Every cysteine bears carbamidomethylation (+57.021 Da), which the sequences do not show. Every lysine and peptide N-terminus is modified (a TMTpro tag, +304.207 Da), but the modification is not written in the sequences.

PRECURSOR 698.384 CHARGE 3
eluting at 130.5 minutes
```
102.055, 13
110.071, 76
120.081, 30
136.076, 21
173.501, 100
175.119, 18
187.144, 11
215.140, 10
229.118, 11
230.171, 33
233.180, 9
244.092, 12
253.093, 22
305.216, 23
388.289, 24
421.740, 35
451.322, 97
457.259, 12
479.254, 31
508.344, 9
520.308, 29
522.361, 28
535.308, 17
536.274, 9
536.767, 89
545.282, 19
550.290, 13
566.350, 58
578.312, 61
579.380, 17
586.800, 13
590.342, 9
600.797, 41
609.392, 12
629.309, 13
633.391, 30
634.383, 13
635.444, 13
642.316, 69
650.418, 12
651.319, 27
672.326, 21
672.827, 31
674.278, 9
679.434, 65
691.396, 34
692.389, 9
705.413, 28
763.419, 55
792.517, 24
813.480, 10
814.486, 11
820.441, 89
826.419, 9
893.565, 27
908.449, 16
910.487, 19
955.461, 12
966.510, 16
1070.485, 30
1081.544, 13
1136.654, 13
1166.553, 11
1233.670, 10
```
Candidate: SADLEHDQTLLDK
Estimated probability: 99%
Elemental formula: C78[13C]14H151N19[15N]4O31
Share of listed intensity explained: 52%
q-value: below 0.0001
Measured neutral mass: 2092.130 Da
Order not fixed by the main ion series: S1-D3
Peak assignments:
451.322 → y1
566.350 → y2
679.434 → y3
792.517 → y4
893.565 → y5
1136.654 → y7
578.312 → b3
691.396 → b4
820.441 → b5
479.254 → b6^2+
536.767 → b7^2+
600.797 → b8^2+
651.319 → b9^2+
642.316 → b9-H2O^2+
692.389 → parent-H2O^3+
187.144 → int TL-CO
215.140 → int TL
229.118 → int DL
244.092 → int DQ
253.093 → int HD
102.055 → imm(E)
110.071 → imm(H)
305.216 → whole tag

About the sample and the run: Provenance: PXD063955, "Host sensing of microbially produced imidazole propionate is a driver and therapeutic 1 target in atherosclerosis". Sample from Mus musculus. Protein cleavage by trypsin. MS instrument: Orbitrap Fusion | fragmentation: HCD.